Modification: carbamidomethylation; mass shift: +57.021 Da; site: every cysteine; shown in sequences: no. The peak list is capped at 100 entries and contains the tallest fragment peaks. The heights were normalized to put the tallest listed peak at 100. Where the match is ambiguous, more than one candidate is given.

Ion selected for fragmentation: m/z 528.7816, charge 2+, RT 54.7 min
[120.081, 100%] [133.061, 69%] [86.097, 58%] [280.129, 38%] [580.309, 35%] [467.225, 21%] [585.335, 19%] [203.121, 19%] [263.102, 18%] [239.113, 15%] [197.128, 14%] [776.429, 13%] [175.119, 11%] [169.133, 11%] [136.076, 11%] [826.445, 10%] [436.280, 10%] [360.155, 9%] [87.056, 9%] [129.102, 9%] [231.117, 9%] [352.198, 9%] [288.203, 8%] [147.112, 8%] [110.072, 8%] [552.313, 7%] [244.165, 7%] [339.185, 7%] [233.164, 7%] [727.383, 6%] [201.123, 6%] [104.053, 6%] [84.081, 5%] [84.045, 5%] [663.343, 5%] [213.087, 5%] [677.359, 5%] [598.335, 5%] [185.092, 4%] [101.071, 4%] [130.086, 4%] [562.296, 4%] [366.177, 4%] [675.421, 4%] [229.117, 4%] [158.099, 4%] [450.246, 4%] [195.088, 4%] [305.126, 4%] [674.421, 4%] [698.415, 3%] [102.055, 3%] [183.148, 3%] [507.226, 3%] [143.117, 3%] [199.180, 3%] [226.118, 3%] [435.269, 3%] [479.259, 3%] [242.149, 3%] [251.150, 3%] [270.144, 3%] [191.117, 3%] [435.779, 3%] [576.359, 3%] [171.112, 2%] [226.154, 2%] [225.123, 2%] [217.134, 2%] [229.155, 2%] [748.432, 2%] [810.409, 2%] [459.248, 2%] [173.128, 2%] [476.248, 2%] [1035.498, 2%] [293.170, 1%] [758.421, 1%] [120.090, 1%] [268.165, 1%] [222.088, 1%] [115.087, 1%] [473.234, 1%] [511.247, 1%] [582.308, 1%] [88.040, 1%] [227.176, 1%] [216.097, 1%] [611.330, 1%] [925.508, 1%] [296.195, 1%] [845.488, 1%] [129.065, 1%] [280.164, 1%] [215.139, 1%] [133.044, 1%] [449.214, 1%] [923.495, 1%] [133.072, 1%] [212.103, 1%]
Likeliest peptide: MVVEYFLR
Assignment confidence: 99%
Calculated mass: 1055.5474 Da
Precursor mass error: +1.2 ppm
Explained intensity: 34%
Bonds covered: 7 of 7
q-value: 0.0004
Protein match: E3 ubiquitin-protein transferase MAEA (PSYICH_LOCUS15199, A0A9P0DDW5)
Taxon: Psylliodes chrysocephalus
Observed mass: 1055.549 Da
Assignments:
175.119	y1+
288.203	y2+
435.269	y3+
598.335	y4+
727.383	y5+
826.445	y6+
925.508	y7+
231.117	b2+
203.121	a2+
84.045	E-H2O immonium
86.097	L/I immonium
102.055	E immonium
104.053	M immonium
120.081	F immonium
136.076	Y immonium

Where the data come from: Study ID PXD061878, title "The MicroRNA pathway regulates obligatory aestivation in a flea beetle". The material is from Psylliodes chrysocephalus. Digestion: trypsin. The instrument was Q Exactive, and the fragmentation method was HCD.